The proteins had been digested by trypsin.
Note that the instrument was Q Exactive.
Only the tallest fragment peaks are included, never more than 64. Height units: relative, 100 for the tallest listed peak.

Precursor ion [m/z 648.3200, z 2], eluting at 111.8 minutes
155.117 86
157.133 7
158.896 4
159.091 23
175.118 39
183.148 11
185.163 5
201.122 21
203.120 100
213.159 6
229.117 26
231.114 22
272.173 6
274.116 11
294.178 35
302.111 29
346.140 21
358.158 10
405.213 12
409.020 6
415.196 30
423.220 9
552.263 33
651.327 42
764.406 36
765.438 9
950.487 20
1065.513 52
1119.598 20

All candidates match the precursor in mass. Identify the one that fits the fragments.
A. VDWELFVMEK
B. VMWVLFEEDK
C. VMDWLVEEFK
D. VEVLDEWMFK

Final answer: C, VMDWLVEEFK.

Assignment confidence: 0.99
Peaks accounted for: 159.091 is imm W; 185.163 is internal LV-CO; 201.122 is internal VE-CO; 203.120 is a2; 213.159 is internal LV; 229.117 is internal VE; 231.114 is b2; 274.116 is internal DW-CO; 294.178 is y2; 302.111 is internal DW; 346.140 is b3; 358.158 is internal VEE; 405.213 is y3-H2O; 415.196 is internal DWL; 423.220 is y3; 552.263 is y4; 651.327 is y5; 764.406 is y6; 950.487 is y7; 1065.513 is y8